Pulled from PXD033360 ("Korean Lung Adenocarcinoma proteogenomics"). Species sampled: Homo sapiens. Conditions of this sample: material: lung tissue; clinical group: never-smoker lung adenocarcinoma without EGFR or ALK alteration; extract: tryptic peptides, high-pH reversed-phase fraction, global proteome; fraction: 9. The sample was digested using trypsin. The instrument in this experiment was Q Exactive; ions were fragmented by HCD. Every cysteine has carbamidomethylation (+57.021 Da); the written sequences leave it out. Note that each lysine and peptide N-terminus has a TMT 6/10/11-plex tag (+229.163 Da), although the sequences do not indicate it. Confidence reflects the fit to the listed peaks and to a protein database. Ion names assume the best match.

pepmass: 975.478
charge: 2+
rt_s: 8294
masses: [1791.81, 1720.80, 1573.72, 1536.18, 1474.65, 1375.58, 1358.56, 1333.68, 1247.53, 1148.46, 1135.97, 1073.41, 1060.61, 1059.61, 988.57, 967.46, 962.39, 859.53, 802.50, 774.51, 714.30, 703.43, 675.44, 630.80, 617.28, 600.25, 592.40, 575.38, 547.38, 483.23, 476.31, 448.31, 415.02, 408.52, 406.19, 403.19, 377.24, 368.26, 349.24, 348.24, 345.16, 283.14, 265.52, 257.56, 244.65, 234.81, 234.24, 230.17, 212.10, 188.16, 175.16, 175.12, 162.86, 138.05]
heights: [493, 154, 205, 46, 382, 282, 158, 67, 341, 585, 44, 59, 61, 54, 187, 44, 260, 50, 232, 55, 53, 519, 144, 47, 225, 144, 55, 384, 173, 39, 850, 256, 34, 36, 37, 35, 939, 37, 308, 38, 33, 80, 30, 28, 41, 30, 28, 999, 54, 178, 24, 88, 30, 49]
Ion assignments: [(175.12, "y1 +R"), (406.19, "y3 +AC"), (617.28, "y5 +PN"), (962.39, "y8 +ACN"), (1148.46, "y10 +GE"), (1247.53, "y11 +V"), (1375.58, "y12 +Q"), (1474.65, "y13 +V"), (1573.72, "y14 +V"), (377.24, "b1 +F"), (476.31, "b2 +V"), (575.38, "b3 +V"), (703.43, "b4 +Q"), (802.50, "b5 +V"), (988.57, "b7 +GE"), (1059.61, "b8 +A"), (1333.68, "b10 +CN"), (600.25, "y5-NH3"), (714.30, "y6-NH3"), (1358.56, "y12-NH3"), (349.24, "a1"), (448.31, "a2"), (547.38, "a3"), (675.44, "a4"), (774.51, "a5"), (212.10, "internal-NP"), (283.14, "internal-PNA"), (230.17, "intact tag"), (1060.61, "b8 iso1")]
Candidate peptides: {"FVVQVGEACNPNACR": "99%"}
Matched intensity: 83% | Bond coverage: 10 of 14 | Protein: Filamin-B (FLNB, O75369) | Position in protein: 442-456 | Species: Homo sapiens